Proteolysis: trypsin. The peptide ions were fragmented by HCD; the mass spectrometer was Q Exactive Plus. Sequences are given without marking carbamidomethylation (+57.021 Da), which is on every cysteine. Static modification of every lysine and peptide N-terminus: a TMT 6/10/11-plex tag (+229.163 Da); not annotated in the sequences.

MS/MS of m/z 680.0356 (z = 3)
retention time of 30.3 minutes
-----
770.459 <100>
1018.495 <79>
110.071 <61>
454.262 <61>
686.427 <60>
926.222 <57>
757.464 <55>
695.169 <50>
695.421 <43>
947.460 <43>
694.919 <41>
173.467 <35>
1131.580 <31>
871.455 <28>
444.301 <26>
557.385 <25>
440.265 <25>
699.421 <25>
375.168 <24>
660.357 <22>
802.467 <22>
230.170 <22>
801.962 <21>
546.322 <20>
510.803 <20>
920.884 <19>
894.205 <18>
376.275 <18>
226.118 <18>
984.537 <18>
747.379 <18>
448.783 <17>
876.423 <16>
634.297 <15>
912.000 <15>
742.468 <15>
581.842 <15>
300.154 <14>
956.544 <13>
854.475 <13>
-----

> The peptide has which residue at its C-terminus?
Residue: arginine (R).

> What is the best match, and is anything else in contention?
ALVEGAHLAAQ[Deamidated]LGLECR
Est. probability: 99%

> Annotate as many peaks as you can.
[(634.297, "y5"), (747.379, "y6"), (876.423, "y7"), (947.460, "y8"), (1018.495, "y9"), (1131.580, "y10"), (699.421, "b5"), (770.459, "b6"), (454.262, "b7^2"), (510.803, "b8^2"), (546.322, "b9^2"), (581.842, "b10^2"), (742.468, "a6"), (300.154, "int Q[Deamidated]LG"), (110.071, "H immonium"), (230.170, "intact tag")]

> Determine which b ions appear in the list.
b5, b6, b7, b8, b9 and b10.

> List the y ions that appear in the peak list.
y5, y6, y7, y8, y9 and y10.

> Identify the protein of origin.
Glucoamylase (CTHT_0002240, G0RZA2, Chaetomium thermophilum), residues 262 to 278.